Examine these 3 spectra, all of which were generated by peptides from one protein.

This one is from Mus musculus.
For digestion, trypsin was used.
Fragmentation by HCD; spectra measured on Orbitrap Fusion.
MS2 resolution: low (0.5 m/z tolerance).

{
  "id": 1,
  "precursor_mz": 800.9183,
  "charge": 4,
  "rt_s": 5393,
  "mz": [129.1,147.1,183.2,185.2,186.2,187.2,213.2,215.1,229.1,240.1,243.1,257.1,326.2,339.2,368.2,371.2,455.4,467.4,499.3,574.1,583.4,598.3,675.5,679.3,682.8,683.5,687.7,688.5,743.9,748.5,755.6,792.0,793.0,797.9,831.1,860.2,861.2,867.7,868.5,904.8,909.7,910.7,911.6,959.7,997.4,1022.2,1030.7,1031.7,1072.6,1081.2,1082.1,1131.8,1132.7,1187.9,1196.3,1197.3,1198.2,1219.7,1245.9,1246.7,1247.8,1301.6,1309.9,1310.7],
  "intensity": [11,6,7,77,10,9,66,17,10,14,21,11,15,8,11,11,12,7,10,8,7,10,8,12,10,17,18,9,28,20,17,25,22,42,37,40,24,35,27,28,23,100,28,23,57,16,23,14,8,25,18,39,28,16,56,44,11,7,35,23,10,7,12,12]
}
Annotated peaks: 129.1: y1-H2O, 147.1: y1, 185.2: a2, 213.2: b2, 326.2: b3, 455.4: b4, 574.1: y14 3+, 583.4: b5, 675.5: y11 2+, 687.7: y17 3+, 743.9: y12 2+, 797.9: y20 3+, 831.1: y21 3+, 860.2: y14 2+, 909.7: y15 2+, 1030.7: y17 2+, 1081.2: y18 2+, 1131.8: y19 2+, 1196.3: y20 2+, 1245.9: y21 2+, 1309.9: y22 2+
Ranked matches:
1) LVLEQQVETTNQVMTHMNNVLKEINFK: 0.99

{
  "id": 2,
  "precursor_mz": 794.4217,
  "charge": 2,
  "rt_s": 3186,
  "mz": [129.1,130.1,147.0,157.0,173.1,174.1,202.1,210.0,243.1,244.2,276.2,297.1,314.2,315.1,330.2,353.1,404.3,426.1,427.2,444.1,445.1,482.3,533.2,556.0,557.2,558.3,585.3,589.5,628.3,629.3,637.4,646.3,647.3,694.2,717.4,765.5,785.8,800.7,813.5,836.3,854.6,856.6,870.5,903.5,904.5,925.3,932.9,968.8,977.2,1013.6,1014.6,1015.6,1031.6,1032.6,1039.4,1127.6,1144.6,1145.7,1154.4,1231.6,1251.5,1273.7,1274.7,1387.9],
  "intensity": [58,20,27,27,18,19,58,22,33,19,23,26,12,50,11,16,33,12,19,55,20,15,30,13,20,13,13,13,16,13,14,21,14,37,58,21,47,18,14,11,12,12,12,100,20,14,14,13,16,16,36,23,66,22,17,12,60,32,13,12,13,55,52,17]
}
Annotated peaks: 129.1: y1-H2O, 147.0: y1, 174.1: a2, 202.1: b2, 276.2: y2, 297.1: b3-H2O, 315.1: b3, 404.3: y3, 426.1: b4-H2O, 427.2: b4-NH3, 444.1: b4, 445.1: b4 isotope, 533.2: y4, 557.2: b5, 628.3: y5-H2O or y10-H2O 2+, 637.4: y10 2+, 646.3: y5, 694.2: y11 2+, 717.4: y6, 785.8: precursor-H2O 2+, 903.5: y7, 904.5: y7 isotope, 925.3: b8-NH3, 1013.6: y8-H2O, 1031.6: y8, 1032.6: y8 isotope, 1127.6: y9-NH3, 1144.6: y9, 1145.7: y9 isotope, 1273.7: y10, 1274.7: y10 isotope
Ranked matches:
1) NSLELQWALEKEK: 0.99

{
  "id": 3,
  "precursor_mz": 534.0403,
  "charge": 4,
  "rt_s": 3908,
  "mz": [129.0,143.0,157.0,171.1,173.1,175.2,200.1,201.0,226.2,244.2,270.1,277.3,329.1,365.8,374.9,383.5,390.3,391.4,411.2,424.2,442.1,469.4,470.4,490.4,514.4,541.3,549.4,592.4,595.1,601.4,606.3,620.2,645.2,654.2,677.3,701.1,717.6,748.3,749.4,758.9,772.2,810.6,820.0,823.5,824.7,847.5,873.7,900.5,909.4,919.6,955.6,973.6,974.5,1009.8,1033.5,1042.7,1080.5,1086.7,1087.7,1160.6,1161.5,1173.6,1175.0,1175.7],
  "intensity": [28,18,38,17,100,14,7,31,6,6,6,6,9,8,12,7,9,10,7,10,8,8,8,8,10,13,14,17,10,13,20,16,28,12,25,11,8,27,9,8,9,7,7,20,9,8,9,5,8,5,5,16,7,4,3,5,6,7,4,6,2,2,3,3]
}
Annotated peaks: 129.0: y1-H2O, 173.1: a2, 201.0: b2, 270.1: b3-H2O, 374.9: y7 2+, 390.3: y3, 549.4: y15 3+, 606.3: y5, 645.2: y18 3+ or y12 2+, 677.3: y6, 748.3: y7, 749.4: y7 isotope, 758.9: y14 2+, 823.5: y15 2+, 847.5: y8, 973.6: b9, 974.5: b9 isotope, 1160.6: y11, 1161.5: y11 isotope, 1173.6: b11
Ranked matches:
1) SLSTVEDLKAEIVAASESRK: 0.99

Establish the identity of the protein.
A-kinase anchor protein 9 (Akap9, Q70FJ1).